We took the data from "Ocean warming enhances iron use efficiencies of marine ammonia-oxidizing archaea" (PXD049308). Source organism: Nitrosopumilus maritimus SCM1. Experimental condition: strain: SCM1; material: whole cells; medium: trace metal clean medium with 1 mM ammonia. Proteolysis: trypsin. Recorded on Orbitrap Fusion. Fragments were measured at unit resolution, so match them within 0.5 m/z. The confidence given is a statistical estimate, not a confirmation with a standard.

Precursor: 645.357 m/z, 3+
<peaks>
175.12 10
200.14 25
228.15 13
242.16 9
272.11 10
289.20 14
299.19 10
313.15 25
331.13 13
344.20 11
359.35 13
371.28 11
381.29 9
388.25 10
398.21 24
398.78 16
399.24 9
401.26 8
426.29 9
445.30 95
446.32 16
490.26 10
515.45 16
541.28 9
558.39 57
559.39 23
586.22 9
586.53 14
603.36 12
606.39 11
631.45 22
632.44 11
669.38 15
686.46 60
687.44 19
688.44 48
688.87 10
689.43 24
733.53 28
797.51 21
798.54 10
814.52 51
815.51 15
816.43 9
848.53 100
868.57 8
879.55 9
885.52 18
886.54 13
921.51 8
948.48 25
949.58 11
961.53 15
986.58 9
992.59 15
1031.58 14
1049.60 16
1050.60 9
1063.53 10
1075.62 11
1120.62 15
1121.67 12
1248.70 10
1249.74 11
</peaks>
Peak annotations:
175.12: y(1)+
289.20: y(2)+
388.25: y(3)+
445.30: y(4)+
558.39: y(5)+
686.46: y(6)+
814.52: y(7)+
885.52: y(8)+
986.58: y(9)+
242.16: b(2)+
371.28: b(3)+
631.45: b(5)+
688.44: b(6)+
948.48: b(8)+
1049.60: b(9)+
1120.62: b(10)+
1248.70: b(11)+
688.87: b(12)++
669.38: y(6)-NH3+
797.51: y(7)-NH3+
1031.58: b(9)-H2O+
446.32: y(4)+ M+1
559.39: y(5)+ M+1
632.44: b(5)+ M+1
687.44: y(6)+ M+1
798.54: y(7)-NH3+ M+1
815.51: y(7)+ M+1
886.54: y(8)+ M+1
949.58: b(8)+ M+1
1050.60: b(9)+ M+1
1121.67: b(10)+ M+1
Matches:
- KIEFLGPYTAQQIGVNR - very high
PTMs: none
Bonds covered: 13 of 16
From protein: Uncharacterized protein (Nmar_0067, A9A558)
Taxon: Nitrosopumilus maritimus
Stretches of unproven order: K1-I2, F4-L5, P7-Y8